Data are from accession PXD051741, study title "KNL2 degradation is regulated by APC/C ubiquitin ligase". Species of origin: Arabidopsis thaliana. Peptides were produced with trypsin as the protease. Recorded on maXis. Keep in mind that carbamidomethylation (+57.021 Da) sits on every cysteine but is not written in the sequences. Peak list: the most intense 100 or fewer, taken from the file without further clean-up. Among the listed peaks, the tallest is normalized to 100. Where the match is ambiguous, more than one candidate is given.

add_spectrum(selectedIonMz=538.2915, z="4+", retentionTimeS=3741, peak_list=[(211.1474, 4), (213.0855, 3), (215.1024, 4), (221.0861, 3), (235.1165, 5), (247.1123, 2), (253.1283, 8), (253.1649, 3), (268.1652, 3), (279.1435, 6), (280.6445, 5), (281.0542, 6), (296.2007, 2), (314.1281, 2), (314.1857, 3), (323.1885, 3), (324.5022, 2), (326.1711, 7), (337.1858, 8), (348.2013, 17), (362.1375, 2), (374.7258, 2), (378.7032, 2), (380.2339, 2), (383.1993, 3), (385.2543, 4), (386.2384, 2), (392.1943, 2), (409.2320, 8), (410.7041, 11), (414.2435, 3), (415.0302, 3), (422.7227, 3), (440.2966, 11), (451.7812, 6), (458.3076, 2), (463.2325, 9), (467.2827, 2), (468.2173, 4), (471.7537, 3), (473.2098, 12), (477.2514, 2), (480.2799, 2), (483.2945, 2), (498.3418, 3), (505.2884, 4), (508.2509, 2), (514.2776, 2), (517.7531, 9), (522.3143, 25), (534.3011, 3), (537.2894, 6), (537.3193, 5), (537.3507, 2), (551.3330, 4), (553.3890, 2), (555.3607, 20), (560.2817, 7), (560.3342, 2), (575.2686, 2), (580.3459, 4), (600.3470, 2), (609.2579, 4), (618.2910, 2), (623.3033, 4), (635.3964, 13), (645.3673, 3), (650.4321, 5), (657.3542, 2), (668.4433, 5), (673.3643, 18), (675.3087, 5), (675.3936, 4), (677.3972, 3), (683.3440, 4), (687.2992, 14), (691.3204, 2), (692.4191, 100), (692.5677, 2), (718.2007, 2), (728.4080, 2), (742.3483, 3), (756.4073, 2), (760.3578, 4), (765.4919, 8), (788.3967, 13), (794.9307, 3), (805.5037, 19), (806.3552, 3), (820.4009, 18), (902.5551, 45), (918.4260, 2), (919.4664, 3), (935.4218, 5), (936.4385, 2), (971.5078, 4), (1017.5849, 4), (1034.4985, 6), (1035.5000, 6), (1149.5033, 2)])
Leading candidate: VDPLHPDLM[Oxidation]VDPLGILRPH [secure]
Modified residues: oxidation on M9 | Elemental formula: C97H156N26O27S | Precursor error: +0.7 ppm | Backbone bonds with an ion: 11 of 18 | Neutral mass: 2149.137 Da
Ion assignments: 213.0855 = int DP; 215.1024 = b2; 235.1165 = y2-H2O; 247.1123 = int M[Oxidation]V; 253.1283 = y2; 268.1652 = int PLG; 326.1711 = int DPL; 348.2013 = int PLH; 362.1375 = int M[Oxidation]VD; 409.2320 = y3; 440.2966 = int GILR; 451.7812 = y8^2; 463.2325 = int DPLH; 473.2098 = int PDLM[Oxidation]; 505.2884 = y4-NH3; 517.7531 = b9^2; 522.3143 = y4; 560.2817 = int PLHPD; 635.3964 = y5; 650.4321 = int PLGILR; 673.3643 = int PLHPDL; 675.3936 = y6-NH3; 687.2992 = int PDLM[Oxidation]VD; 692.4191 = y6; 794.9307 = y14^2; 805.5037 = y7; 902.5551 = y8; 1017.5849 = y9; 1034.4985 = b9; 1035.5000 = b9 isotope